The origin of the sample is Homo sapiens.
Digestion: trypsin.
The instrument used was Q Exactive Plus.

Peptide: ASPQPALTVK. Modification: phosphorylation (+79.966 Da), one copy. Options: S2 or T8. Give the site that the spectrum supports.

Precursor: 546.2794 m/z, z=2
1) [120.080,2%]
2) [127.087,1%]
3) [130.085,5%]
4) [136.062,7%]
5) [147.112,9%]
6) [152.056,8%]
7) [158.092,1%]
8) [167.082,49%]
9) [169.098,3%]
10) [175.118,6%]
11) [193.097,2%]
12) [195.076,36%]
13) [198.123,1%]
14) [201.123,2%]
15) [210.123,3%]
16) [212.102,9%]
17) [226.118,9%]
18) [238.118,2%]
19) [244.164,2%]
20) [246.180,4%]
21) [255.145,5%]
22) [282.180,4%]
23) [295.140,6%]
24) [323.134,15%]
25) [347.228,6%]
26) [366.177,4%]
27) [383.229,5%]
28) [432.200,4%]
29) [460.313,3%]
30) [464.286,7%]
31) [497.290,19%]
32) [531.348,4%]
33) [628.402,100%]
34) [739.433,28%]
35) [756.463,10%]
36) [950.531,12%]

S2 is the modified position, so the peptide reads AS[Phospho]PQPALTVK. Fits S2, not T8: y3 at 347.228, y6 at 628.402 and y7 at 756.463.

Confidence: 99%
Peak annotations: 130.09 = y1-NH3, 147.11 = y1, 169.10 = internal-PA, 198.12 = internal-PQ-CO, 201.12 = internal-TV, 226.12 = internal-PQ, 238.12 = b3-H3PO4, 246.18 = y2, 282.18 = internal-PAL, 347.23 = y3, 366.18 = b4-H3PO4, 383.23 = internal-PALT, 460.31 = y4, 497.29 = precursor-H3PO4++, 531.35 = y5, 628.40 = y6, 739.43 = y7-NH3, 756.46 = y7